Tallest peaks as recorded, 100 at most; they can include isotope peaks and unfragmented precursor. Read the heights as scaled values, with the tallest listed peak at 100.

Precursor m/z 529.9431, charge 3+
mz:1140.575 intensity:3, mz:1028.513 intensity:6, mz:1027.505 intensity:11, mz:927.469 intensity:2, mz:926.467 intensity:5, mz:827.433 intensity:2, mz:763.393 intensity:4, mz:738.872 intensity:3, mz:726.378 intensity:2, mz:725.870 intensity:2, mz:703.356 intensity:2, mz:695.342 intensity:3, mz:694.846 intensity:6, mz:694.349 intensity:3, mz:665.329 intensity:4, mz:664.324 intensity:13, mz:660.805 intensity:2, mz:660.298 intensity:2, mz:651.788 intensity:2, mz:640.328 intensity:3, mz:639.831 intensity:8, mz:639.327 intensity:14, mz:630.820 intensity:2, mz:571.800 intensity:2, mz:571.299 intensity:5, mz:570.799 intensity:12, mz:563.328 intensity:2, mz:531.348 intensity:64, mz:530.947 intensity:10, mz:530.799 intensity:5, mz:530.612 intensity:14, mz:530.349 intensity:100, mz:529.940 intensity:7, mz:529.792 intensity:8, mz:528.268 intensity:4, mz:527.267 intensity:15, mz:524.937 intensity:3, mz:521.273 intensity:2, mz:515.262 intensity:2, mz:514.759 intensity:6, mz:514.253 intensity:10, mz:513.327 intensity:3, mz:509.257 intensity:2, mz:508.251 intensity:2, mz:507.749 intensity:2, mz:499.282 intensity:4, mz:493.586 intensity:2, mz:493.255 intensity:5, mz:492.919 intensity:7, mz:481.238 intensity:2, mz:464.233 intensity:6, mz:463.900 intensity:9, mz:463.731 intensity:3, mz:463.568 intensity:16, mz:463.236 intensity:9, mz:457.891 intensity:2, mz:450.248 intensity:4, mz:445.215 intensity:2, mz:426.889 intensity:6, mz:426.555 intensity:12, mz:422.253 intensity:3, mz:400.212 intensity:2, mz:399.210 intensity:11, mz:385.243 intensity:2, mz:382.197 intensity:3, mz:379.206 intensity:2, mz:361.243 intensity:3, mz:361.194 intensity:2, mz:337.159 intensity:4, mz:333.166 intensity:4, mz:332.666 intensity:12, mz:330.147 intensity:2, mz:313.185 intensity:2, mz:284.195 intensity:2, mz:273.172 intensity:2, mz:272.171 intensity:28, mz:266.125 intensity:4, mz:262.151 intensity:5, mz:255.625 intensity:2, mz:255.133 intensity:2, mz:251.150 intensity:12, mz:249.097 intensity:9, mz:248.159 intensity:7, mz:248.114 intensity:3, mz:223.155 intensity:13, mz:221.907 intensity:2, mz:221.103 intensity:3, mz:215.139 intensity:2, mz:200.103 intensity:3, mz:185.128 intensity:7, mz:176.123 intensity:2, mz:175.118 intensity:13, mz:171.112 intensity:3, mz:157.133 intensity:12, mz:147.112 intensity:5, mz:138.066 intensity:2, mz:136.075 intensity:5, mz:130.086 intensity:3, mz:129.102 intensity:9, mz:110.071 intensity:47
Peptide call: HHFRVEHAVAEGAK (prob. 90%)
Elemental formula: C70H106N24O19
Mass error: +0.5 ppm
Matched intensity: 12%
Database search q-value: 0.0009
Measured neutral mass: 1586.807 Da
Order not shown by the fragments: F3-A8, V9-A13
Ions assigned: 147.112 -> y1, 725.870 -> y13++, 138.066 -> b2++, 507.749 -> b8++, 129.102 -> y1-H2O, 130.086 -> y1-NH3, 463.236 -> b7-H2O++, 463.731 -> b7-NH3++, 529.940 -> precursor+++, 110.071 -> imm H, 508.251 -> b8++ M+1, 726.378 -> y13++ M+1

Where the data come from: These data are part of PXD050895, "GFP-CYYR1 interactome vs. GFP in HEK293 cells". The sample comes from Homo sapiens. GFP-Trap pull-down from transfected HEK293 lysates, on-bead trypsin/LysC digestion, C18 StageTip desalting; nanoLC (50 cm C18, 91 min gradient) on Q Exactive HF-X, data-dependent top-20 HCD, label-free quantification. Experimental condition: strain: HEK293; material: cell lysate; extract: GFP-Trap affinity pull-down. The protease used was trypsin. Spectra were acquired by HCD fragmentation; the instrument was Q Exactive HF-X.